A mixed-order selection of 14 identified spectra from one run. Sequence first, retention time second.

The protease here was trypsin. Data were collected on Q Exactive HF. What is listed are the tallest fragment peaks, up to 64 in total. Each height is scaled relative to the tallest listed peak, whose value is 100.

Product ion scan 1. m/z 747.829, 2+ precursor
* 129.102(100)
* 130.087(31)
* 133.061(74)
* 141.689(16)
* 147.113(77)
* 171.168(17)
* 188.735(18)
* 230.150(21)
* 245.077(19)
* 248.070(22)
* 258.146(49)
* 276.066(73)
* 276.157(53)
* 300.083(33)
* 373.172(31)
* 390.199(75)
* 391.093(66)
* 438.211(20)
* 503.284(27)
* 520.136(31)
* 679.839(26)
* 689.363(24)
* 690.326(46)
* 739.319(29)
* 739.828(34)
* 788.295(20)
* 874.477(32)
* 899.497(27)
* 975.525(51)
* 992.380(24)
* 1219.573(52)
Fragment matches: 147.11 is y1+ | 276.16 is y2+ | 390.20 is y3+ | 503.28 is y4+ | 689.36 is y5+ | 874.48 is y7+ | 975.53 is y8+ | 276.07 is b2+ | 391.09 is b3+ | 520.14 is b4+ | 992.38 is b8+ | 129.10 is y1-H2O+ | 130.09 is y1-NH3+ | 258.15 is y2-H2O+ | 373.17 is y3-NH3+ | 788.30 is b7-H2O+ | 248.07 is a2+ | 739.32 is parent-NH3++ | 230.15 is int TK | 245.08 is int DE
Assignment: DC(+57.02)DETKGWINEK
Match confidence: 99%
Recorded at 31.5 min

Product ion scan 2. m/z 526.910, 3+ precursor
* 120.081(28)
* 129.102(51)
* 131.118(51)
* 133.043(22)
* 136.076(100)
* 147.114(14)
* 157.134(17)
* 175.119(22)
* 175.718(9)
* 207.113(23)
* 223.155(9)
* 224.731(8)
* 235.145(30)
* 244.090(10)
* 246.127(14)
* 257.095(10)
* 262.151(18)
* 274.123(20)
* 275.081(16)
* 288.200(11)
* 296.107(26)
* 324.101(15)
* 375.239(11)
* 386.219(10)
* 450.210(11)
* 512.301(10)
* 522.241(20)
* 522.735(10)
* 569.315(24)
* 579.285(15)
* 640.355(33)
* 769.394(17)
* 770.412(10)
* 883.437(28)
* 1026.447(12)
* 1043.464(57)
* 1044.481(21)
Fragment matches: 175.12 is y1+ | 262.15 is y2+ | 375.24 is y3+ | 512.30 is y4+ | 569.32 is y5+ | 640.36 is y6+ | 769.39 is y7+ | 883.44 is y8+ | 1043.46 is y9+ | 522.24 is y9++ | 274.12 is b2+ | 1026.45 is y9-NH3+ | 246.13 is a2+ | 275.08 is int C(+57.02)N | 296.11 is int C(+57.02)Y-CO | 324.10 is int C(+57.02)Y | 133.04 is immonium C(cam) | 136.08 is immonium Y
Assignment: LC(+57.02)YVC(+57.02)NEAGHISR
Match confidence: 99%
Recorded at 29.2 min

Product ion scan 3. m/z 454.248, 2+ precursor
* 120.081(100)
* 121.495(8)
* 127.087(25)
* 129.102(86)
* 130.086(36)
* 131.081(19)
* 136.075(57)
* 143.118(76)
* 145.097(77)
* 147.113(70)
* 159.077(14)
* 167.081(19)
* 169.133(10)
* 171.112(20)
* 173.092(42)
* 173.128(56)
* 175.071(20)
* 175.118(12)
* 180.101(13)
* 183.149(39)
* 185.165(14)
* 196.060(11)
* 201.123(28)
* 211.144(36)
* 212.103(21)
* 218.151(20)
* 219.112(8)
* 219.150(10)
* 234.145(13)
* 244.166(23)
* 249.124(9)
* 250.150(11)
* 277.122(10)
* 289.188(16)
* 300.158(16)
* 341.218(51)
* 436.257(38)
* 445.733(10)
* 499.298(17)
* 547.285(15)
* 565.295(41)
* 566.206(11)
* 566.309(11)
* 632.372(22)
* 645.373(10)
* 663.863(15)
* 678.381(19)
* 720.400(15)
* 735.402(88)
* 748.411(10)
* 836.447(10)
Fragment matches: 147.11 is y1+ | 218.15 is y2+ | 289.19 is y3+ | 436.26 is y4+ | 565.30 is y5+ | 678.38 is y6+ | 735.40 is y7+ | 836.45 is y8+ | 173.09 is b2+ | 129.10 is y1-H2O+ | 130.09 is y1-NH3+ | 201.12 is y2-NH3+ | 547.29 is y5-H2O+ | 212.10 is b3-H2O+ | 145.10 is a2+ | 445.73 is parent-NH3++ | 131.08 is int TG-CO | 143.12 is int GL-CO | 159.08 is int TG | 171.11 is int GL | 219.11 is int FA | 300.16 is int GLE | 120.08 is immonium F
Assignment: ATGLEFAAK
Match confidence: 99%
Recorded at 34.5 min

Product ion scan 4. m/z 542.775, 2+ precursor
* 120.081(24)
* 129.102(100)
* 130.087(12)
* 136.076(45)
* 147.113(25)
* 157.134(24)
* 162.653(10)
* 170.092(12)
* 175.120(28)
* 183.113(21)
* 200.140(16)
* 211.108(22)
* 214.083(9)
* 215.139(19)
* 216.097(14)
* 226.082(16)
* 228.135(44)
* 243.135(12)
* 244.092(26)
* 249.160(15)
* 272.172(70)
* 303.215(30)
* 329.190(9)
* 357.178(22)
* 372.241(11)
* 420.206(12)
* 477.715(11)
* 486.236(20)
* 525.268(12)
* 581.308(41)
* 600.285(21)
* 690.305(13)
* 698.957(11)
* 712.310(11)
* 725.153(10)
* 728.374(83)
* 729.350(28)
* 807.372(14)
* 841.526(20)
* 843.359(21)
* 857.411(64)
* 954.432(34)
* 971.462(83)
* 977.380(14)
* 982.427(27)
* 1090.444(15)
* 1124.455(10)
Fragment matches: 147.11 is y1+ | 303.22 is y2+ | 581.31 is y4+ | 728.37 is y5+ | 857.41 is y6+ | 971.46 is y7+ | 486.24 is y7++ | 228.14 is b2+ | 357.18 is b3+ | 129.10 is y1-H2O+ | 130.09 is y1-NH3+ | 420.21 is y6-H2O++ | 954.43 is y7-NH3+ | 477.72 is y7-NH3++ | 211.11 is b2-NH3+ | 200.14 is a2+ | 216.10 is int NE-CO | 226.08 is int NE-H2O | 244.09 is int NE | 120.08 is immonium F | 136.08 is immonium Y
Assignment: INEFYDRK
Match confidence: 99%
Recorded at 16.1 min

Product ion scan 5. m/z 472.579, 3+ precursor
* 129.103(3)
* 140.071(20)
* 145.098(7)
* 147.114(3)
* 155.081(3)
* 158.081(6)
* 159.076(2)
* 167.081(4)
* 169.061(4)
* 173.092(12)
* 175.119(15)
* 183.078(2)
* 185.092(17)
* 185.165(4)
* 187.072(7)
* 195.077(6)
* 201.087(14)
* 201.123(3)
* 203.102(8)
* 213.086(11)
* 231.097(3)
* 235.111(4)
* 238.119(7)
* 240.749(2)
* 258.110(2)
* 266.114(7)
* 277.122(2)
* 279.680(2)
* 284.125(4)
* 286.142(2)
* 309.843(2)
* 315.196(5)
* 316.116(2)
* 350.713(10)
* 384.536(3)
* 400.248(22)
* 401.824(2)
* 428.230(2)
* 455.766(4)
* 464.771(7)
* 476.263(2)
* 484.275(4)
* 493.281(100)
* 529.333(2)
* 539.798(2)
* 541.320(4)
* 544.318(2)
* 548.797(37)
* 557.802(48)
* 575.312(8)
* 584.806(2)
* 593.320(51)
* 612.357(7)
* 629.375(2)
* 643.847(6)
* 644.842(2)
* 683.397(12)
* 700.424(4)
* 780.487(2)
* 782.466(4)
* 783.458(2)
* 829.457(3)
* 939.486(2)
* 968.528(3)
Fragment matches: 175.12 is y1+ | 279.68 is y4++ | 629.38 is y5+ | 315.20 is y5++ | 700.42 is y6+ | 350.71 is y6++ | 400.25 is y7++ | 464.77 is y8++ | 493.28 is y9++ | 557.80 is y10++ | 593.32 is y11++ | 643.85 is y12++ | 231.10 is b2+ | 428.23 is y3-NH3+ | 541.32 is y4-NH3+ | 612.36 is y5-NH3+ | 683.40 is y6-NH3+ | 782.47 is y7-NH3+ | 455.77 is y8-H2O++ | 968.53 is y9-NH3+ | 484.28 is y9-H2O++ | 548.80 is y10-H2O++ | 584.81 is y11-NH3++ | 213.09 is b2-H2O+ | 284.13 is b3-H2O+ | 203.10 is a2+ | 145.10 is int TA-CO | 155.08 is int TA-H2O | 159.08 is int EG-CO | 169.06 is int EG-H2O | 173.09 is int TA | 183.08 is int AE-H2O | 187.07 is int EG | 201.09 is int AE | 258.11 is int AEG | 286.14 is int GEV | 316.12 is int EGE
Assignment: ETAEGEVAALNRR
Match confidence: 99%
Recorded at 27.9 min

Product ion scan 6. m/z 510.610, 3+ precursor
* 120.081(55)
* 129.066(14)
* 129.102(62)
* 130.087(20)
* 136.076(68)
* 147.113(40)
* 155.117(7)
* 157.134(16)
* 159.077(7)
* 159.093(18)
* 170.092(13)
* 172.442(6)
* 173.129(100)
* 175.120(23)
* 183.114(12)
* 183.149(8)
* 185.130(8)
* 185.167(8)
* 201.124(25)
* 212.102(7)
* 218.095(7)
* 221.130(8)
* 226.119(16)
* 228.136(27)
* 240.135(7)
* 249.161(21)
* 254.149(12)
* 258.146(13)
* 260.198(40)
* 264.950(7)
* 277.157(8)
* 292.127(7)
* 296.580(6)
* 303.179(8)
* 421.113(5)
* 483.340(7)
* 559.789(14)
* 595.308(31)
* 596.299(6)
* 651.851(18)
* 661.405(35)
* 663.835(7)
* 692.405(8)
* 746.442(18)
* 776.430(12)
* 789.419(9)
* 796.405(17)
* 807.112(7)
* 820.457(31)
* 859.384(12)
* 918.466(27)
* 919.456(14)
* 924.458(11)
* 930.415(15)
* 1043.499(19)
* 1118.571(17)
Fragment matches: 147.11 is y1+ | 260.20 is y2+ | 789.42 is y6+ | 1118.57 is y9+ | 559.79 is y9++ | 595.31 is y10++ | 651.85 is y11++ | 129.07 is b2+ | 228.14 is b3+ | 129.10 is y1-H2O+ | 130.09 is y1-NH3+
Assignment: AGVLASLEEERDIK
Match confidence: 99%
Recorded at 55.9 min

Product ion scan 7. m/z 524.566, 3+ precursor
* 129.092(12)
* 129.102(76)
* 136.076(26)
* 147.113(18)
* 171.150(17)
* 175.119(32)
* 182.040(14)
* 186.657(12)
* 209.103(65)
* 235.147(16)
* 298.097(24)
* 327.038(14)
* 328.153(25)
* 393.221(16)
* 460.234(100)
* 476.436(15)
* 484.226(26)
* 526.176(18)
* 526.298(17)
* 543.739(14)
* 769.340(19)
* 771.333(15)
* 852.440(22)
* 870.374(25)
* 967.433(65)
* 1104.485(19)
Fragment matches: 175.12 is y1+ | 393.22 is y3+ | 769.34 is y6+ | 870.37 is y7+ | 967.43 is y8+ | 484.23 is y8++ | 1104.49 is y9+ | 543.74 is y9-H2O++
Assignment: VC(+57.02)HAHPTC(+57.02)SEAFR
Match confidence: 99%
Recorded at 8.1 min

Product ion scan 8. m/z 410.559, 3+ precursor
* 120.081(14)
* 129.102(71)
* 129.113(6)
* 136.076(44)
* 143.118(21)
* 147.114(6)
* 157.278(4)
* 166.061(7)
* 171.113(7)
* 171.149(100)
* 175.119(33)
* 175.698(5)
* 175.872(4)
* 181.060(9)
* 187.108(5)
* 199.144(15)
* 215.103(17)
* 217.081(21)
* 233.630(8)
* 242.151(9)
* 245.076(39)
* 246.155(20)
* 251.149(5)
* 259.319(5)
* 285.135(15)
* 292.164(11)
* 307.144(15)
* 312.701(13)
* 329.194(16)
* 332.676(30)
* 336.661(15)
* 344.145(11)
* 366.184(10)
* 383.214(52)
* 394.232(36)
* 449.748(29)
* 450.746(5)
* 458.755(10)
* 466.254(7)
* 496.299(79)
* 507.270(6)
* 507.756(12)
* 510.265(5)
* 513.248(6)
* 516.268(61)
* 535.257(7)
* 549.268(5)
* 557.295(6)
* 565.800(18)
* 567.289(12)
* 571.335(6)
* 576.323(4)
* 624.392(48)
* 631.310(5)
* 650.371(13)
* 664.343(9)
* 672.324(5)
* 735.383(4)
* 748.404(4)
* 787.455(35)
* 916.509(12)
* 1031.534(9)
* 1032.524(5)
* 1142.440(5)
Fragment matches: 175.12 is y1+ | 246.16 is y2+ | 383.21 is y3+ | 496.30 is y4+ | 624.39 is y5+ | 312.70 is y5++ | 787.46 is y6+ | 394.23 is y6++ | 916.51 is y7+ | 458.76 is y7++ | 1031.53 is y8+ | 516.27 is y8++ | 565.80 is y9++ | 199.14 is b2+ | 366.18 is y3-NH3+ | 449.75 is y7-H2O++ | 507.27 is y8-H2O++ | 507.76 is y8-NH3++ | 557.30 is y9-NH3++ | 171.15 is a2+ | 187.11 is int VD-CO | 215.10 is int VD | 217.08 is int DE-CO | 245.08 is int DE | 251.15 is int LH | 292.16 is int YK | 344.15 is int VDE | 129.11 is immonium R | 136.08 is immonium Y
Assignment: VVDEYKLHAR
Match confidence: 99%
Recorded at 11.6 min

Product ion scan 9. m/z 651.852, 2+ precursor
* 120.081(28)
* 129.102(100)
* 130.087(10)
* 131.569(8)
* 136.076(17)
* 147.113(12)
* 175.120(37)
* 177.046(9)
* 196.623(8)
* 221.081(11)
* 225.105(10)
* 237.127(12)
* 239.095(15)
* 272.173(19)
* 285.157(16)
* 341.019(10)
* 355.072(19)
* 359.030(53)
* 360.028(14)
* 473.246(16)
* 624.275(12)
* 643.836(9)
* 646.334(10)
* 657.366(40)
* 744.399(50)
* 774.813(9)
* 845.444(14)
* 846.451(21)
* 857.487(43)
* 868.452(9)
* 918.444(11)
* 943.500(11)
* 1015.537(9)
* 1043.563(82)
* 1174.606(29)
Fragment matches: 175.12 is y1+ | 657.37 is y6+ | 744.40 is y7+ | 857.49 is y8+ | 1043.56 is y9+ | 1174.61 is y10+ | 646.33 is b5+
Assignment: KMWLSPNGTIR
Match confidence: 99%
Recorded at 44.8 min

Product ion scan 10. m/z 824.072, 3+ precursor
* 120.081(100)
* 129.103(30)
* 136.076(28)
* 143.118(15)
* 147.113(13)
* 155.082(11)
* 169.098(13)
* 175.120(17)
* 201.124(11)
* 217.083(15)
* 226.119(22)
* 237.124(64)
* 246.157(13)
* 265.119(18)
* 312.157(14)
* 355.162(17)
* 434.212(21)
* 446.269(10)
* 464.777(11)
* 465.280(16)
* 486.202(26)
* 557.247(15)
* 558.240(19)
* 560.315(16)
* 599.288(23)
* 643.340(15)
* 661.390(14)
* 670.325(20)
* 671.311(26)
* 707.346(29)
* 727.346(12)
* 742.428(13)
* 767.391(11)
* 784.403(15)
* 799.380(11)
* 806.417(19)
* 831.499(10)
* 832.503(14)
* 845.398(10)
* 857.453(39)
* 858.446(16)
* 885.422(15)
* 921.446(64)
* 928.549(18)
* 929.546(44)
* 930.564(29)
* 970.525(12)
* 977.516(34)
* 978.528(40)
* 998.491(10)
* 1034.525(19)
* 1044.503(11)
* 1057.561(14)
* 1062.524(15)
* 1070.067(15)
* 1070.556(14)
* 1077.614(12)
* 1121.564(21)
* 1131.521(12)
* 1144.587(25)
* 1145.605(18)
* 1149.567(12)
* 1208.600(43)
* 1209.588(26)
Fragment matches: 175.12 is y1+ | 246.16 is y2+ | 446.27 is y4+ | 560.32 is y5+ | 707.35 is y6+ | 806.42 is y7+ | 921.45 is y8+ | 1034.53 is y9+ | 1121.56 is y10+ | 1208.60 is y11+ | 265.12 is b2+ | 857.45 is y8-CH4SO+ | 1057.56 is y10-CH4SO+ | 845.40 is b7-H2O+ | 1131.52 is b10-H2O+ | 237.12 is a2+ | 355.16 is int PQE | 486.20 is int PQEM | 599.29 is int PQEMI | 727.35 is int PQEMIQ | 136.08 is immonium Y
Assignment: TYPQEMIQTGISSIDVM(+15.99)NSIAR
Match confidence: 99%
Recorded at 100.3 min

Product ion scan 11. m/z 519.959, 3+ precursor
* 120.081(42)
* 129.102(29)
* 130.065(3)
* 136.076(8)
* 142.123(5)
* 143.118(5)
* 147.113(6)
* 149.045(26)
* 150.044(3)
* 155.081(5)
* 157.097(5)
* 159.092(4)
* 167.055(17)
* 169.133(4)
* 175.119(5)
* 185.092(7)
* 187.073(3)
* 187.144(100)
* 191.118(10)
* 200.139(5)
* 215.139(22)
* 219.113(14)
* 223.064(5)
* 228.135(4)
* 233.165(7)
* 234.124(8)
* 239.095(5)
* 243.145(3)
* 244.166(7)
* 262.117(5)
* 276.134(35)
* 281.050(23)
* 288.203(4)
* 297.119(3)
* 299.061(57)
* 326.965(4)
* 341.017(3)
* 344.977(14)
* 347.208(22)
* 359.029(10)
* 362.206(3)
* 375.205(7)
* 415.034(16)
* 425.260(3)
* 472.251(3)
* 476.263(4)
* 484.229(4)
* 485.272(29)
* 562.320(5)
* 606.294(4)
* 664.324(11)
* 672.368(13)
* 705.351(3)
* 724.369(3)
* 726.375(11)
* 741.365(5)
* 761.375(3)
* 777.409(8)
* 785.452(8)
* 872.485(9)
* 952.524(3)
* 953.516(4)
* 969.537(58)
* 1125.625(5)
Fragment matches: 147.11 is y1+ | 244.17 is y2+ | 672.37 is y6+ | 785.45 is y7+ | 872.49 is y8+ | 969.54 is y9+ | 485.27 is y9++ | 1125.63 is y11+ | 215.14 is b2+ | 362.21 is b3+ | 129.10 is y1-H2O+ | 476.26 is y9-H2O++ | 472.25 is b5-H2O+ | 187.14 is a2+ | 157.10 is int GV | 185.09 is int PS | 187.07 is int GE | 191.12 is int FA-CO | 219.11 is int FA | 228.14 is int AGV | 243.15 is int NK | 276.13 is int FAG | 375.21 is int FAGV | 120.08 is immonium F
Assignment: TLFAGVPSLGENKPK
Match confidence: 99%
Recorded at 59.8 min

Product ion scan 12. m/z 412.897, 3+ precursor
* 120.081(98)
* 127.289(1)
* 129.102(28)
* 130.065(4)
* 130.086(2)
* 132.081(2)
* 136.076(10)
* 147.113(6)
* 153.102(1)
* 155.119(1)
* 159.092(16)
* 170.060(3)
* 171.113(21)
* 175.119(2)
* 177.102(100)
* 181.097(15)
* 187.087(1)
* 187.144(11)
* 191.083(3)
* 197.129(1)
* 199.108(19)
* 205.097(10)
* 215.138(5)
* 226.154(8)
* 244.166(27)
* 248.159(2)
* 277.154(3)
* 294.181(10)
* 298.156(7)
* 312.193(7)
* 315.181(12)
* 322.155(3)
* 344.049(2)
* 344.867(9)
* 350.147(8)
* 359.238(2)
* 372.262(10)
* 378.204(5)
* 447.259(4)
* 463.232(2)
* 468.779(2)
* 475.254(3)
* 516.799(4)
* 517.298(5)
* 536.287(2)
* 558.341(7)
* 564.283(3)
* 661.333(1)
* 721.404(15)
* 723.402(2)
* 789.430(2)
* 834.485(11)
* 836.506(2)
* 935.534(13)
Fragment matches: 147.11 is y1+ | 244.17 is y2+ | 372.26 is y3+ | 558.34 is y4+ | 721.40 is y5+ | 834.49 is y6+ | 935.53 is y7+ | 516.80 is y8++ | 344.87 is y8+++ | 205.10 is b2+ | 129.10 is y1-H2O+ | 130.09 is y1-NH3+ | 226.15 is y2-H2O+ | 187.09 is b2-H2O+ | 661.33 is b6-H2O+ | 177.10 is a2+ | 171.11 is int PT-CO | 181.10 is int PT-H2O | 187.14 is int TL-CO | 197.13 is int TL-H2O | 199.11 is int PT | 215.14 is int TL | 277.15 is int LY | 294.18 is int PTL-H2O | 312.19 is int PTL | 315.18 is int WK | 322.16 is int YW-CO | 350.15 is int YW | 378.20 is int TLY | 463.23 is int LYW | 475.25 is int PTLY | 564.28 is int TLYW | 789.43 is int PTLYWK | 120.08 is immonium F | 136.08 is immonium Y | 159.09 is immonium W | 517.30 is y8++ M+1
Assignment: GFPTLYWKPK
Match confidence: 99%
Recorded at 66.2 min

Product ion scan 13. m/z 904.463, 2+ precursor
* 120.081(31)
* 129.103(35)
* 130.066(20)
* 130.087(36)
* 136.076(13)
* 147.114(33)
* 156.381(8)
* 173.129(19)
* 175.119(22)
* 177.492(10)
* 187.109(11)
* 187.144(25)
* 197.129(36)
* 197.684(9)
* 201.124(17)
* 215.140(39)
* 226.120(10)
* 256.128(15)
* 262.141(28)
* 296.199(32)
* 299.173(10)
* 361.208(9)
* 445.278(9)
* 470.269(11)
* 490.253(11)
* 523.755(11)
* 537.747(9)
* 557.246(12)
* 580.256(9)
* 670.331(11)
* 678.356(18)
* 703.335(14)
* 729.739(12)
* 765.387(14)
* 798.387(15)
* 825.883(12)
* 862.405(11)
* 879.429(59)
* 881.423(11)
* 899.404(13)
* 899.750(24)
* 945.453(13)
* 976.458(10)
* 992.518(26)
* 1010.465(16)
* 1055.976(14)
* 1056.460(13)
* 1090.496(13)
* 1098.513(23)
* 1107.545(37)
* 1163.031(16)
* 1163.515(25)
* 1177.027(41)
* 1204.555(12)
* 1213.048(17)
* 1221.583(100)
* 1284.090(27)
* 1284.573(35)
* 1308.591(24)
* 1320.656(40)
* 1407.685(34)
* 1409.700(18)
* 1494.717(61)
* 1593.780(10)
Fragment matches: 175.12 is y1+ | 678.36 is y5+ | 765.39 is y6+ | 879.43 is y7+ | 992.52 is y8+ | 1107.55 is y9+ | 1221.58 is y10+ | 1320.66 is y11+ | 1407.69 is y12+ | 1494.72 is y13+ | 1593.78 is y14+ | 215.14 is b2+ | 862.41 is y7-NH3+ | 1204.56 is y10-NH3+ | 197.13 is b2-H2O+ | 296.20 is b3-H2O+ | 187.14 is a2+ | 173.13 is int TV-CO | 187.11 is int VS | 201.12 is int TV | 120.08 is immonium F
Assignment: ITVSSVNDINSFNLER
Match confidence: 99%
Recorded at 80.0 min

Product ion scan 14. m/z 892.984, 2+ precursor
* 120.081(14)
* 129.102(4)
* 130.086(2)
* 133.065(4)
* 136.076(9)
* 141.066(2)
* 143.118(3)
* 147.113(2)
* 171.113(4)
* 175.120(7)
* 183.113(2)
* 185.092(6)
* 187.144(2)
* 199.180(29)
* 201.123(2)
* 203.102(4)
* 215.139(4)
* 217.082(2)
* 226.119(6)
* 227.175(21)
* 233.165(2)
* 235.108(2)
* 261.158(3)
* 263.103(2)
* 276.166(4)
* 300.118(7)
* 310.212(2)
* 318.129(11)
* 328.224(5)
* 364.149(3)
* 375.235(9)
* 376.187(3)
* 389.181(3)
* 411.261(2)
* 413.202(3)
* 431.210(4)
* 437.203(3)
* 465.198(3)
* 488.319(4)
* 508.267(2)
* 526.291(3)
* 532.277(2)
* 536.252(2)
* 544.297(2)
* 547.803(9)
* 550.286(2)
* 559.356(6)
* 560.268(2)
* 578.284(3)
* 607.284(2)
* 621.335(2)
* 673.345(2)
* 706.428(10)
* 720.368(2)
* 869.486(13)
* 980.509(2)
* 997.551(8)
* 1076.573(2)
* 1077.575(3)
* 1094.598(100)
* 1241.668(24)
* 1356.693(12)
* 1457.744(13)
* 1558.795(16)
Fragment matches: 175.12 is y1+ | 276.17 is y2+ | 375.24 is y3+ | 488.32 is y4+ | 559.36 is y5+ | 706.43 is y6+ | 869.49 is y7+ | 997.55 is y8+ | 1094.60 is y9+ | 547.80 is y9++ | 1241.67 is y10+ | 621.34 is y10++ | 1356.69 is y11+ | 1457.74 is y12+ | 1558.80 is y13+ | 227.18 is b2+ | 328.22 is b3+ | 544.30 is b5+ | 1077.58 is y9-NH3+ | 720.37 is y12-H2O++ | 310.21 is b3-H2O+ | 411.26 is b4-H2O+ | 526.29 is b5-H2O+ | 199.18 is a2+ | 183.11 is int VT-H2O | 185.09 is int TT-H2O | 187.14 is int LT-CO | 201.12 is int VT | 203.10 is int TT | 215.14 is int LT | 217.08 is int TD | 226.12 is int PQ | 235.11 is int DF-CO | 263.10 is int DF | 300.12 is int TTD-H2O | 318.13 is int TTD | 364.15 is int TDF | 389.18 is int PQY | 431.21 is int LTTD | 465.20 is int TTDF | 536.25 is int FPQY | 607.28 is int PQYFA | 120.08 is immonium F | 136.08 is immonium Y
Assignment: ILTTDFPQYFAIVTR
Match confidence: 99%
Recorded at 116.5 min